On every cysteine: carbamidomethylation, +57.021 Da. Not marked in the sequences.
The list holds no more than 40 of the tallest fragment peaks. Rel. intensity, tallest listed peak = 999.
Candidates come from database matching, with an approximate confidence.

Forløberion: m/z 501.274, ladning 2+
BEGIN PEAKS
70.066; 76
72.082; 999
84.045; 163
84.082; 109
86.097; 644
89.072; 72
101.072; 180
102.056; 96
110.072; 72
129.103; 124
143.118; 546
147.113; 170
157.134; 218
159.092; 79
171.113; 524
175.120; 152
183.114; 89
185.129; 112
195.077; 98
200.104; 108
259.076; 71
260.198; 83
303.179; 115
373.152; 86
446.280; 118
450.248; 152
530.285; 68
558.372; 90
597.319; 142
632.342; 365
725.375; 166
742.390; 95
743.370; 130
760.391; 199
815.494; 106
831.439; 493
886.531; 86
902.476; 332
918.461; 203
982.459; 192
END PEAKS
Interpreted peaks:
147.11: y1 +K
260.20: y2 +L
446.28: y3 +W
632.34: y5 +GE
831.44: y7 +AQ
902.48: y8 +A
171.11: b2 +VA
129.10: y1-H2O
742.39: y6-H2O
743.37: y6-NH3
143.12: a2
200.10: internal-AQ
373.15: internal-GEW
72.08: immonium V
84.05: immonium E-H2O
84.08: immonium K-NH3
86.10: immonium L/I
101.07: immonium Q
102.06: immonium E
159.09: immonium W
Potential peptides:
#1 VAAQGEWLK [99%]
Modified residues: none
Formula: C46H72N12O13
Backbone bonds with an ion: 6 of 8
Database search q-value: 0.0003
Order not shown by the fragments: A3-Q4, G5-E6

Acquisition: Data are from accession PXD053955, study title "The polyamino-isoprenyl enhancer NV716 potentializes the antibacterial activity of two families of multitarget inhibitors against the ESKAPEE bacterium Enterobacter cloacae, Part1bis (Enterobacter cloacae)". The origin of the sample is Enterobacter cloacae. The study tests whether the membrane-permeabilizing enhancer NV716 lets oxadiazolone (OX) and cyclipostin/cyclophostin (CyC) inhibitors act on Enterobacter cloacae. It identifies their protein targets by click-chemistry activity-based protein profiling. Cultures were treated with alkyne probes iBPyneOX or CyC32yne plus NV716, or DMSO plus NV716 as the control. Biotin-clicked proteins were enriched on streptavidin and compared by label-free quantification. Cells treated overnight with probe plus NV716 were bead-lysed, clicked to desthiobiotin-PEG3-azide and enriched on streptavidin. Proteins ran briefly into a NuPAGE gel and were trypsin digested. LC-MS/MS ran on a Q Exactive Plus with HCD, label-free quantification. Experimental condition: strain: ATCC 23355; material: cell lysate; extract: streptavidin enrichment of click-labelled proteins. Digestion protease: trypsin. What were the spectra measured on? Q Exactive Plus. Note that fragments of known charge are reported as if singly charged.